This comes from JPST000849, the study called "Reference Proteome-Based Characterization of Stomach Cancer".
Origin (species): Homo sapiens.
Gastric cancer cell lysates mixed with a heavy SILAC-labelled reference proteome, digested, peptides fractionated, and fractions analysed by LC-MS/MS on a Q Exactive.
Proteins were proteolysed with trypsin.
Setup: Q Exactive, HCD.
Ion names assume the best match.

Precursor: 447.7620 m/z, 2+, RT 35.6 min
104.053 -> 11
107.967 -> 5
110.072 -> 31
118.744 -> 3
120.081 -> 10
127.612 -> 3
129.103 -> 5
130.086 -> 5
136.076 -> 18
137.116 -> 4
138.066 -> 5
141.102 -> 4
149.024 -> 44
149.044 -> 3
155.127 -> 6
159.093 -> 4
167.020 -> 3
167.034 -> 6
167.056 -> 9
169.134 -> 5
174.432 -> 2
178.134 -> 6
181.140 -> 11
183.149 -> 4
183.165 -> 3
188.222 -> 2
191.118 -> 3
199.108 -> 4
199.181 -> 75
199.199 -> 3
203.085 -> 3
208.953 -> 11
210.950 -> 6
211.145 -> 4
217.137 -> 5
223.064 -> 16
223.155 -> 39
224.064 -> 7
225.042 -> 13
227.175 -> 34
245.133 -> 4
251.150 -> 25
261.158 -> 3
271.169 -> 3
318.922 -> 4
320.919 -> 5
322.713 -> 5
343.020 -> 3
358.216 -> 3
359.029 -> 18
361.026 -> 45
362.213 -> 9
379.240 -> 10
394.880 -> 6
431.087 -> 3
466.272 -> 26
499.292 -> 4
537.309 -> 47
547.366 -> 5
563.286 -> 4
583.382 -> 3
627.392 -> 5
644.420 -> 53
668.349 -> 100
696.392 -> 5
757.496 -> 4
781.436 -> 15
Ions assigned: 181.140 (y1 +R[Label:13C(6)]), 379.240 (y3 +PT), 466.272 (y4 +S), 537.309 (y5 +A), 668.349 (y6 +M), 781.436 (y7 +L), 227.175 (b2 +LL), 358.216 (b3 +M), 362.213 (y3-NH3), 199.181 (a2), 104.053 (imm(M))
Rank 1: LLMASPTR[Label:13C(6)] (secure, 99%)
Calculated monoisotopic mass: 893.5100 Da
Error: -0.6 ppm
Intensity explained: 40%
Bonds covered: 6 of 7
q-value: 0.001
Protein: Importin-4 (IPO4, Q8TEX9)
Organism: Homo sapiens
Residues the ladder does not order: P6-T7